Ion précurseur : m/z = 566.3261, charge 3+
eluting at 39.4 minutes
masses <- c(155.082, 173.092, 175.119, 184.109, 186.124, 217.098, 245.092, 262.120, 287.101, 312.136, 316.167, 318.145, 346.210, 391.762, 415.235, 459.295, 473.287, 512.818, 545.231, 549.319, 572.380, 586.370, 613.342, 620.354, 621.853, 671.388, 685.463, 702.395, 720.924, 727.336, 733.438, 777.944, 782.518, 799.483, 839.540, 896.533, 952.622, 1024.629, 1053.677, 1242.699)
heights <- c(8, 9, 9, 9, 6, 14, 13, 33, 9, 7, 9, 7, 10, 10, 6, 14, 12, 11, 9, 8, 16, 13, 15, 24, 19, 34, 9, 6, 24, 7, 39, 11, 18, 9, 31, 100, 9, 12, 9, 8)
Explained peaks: y(4) = 346.21; y(5) = 459.30; y(6) = 572.38; y(7) = 685.46; y(8) = 782.52; y(8)++ = 391.76; y(9) = 839.54; y(10) = 952.62; y(11) = 1053.68; b(2) = 173.09; b(6) = 545.23; b(2)-H2O = 155.08; b(8)-H2O = 727.34
Suggested sequence: ATSGNNVTIGPILLGAAK [confident]
Mods: none
Elemental formula: C74H129N21O24
Monoisotopic mass: 1695.9519 Da
Bonds covered: 10 of 17
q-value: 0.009

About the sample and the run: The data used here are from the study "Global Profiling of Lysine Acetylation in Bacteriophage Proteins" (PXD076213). Protein digestion was performed with trypsin. Tandem mass spectra were obtained on Q Exactive HF by means of HCD fragmentation.